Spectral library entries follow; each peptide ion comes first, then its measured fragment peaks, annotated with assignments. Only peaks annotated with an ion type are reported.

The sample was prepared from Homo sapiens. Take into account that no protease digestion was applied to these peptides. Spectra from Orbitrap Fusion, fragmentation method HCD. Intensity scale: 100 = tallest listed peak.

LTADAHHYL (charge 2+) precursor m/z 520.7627
86.096; 34% <imm L/I>
110.071; 100% <imm H>
132.102; 7% <y(1)+>
136.076; 5% <imm Y>
187.144; 6% <a(2)+>
197.129; 19% <b(2)-H2O+>
215.139; 5% <b(2)+>
383.193; 4% <b(4)-H2O+>
432.225; 4% <y(3)+>
640.326; 5% <y(5)+>
826.384; 8% <y(7)+>
Confidence in the match: fairly confident

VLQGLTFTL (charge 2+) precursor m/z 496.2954
84.044; 7% <imm Q-NH3>
86.096; 100% <imm L/I>
101.071; 10% <imm Q>
120.081; 33% <imm F>
132.102; 52% <y(1)+>
185.165; 21% <a(2)+>
186.087; 6% <internal QG>
213.160; 12% <b(2)+>
215.139; 8% <y(2)-H2O+>
221.128; 10% <internal TF-CO>
231.113; 3% <internal TF-H2O>
233.150; 38% <y(2)+>
242.150; 6% <internal LQ>
249.123; 11% <internal TF>
254.150; 8% <internal GLT-H2O>
272.161; 3% <internal GLT>
299.172; 11% <internal LQG>
341.218; 6% <b(3)+>
350.171; 6% <internal TFT>
362.208; 4% <y(3)-H2O+>
380.219; 5% <y(3)+>
381.215; 4% <b(4)-NH3+>
398.240; 7% <b(4)+>
463.256; 11% <y(4)-H2O+>
481.267; 20% <y(4)+>
483.330; 7% <a(5)+>
487.290; 14% <parent-H2O++>
511.324; 23% <b(5)+>
612.372; 7% <b(6)+>
633.362; 4% <y(6)-H2O+>
741.430; 9% <b(7)-H2O+>
759.440; 8% <b(7)+>
761.420; 5% <y(7)-H2O+>
779.431; 3% <y(7)+>
842.477; 10% <b(8)-H2O+>
860.484; 14% <b(8)+>
Confidence in the match: confident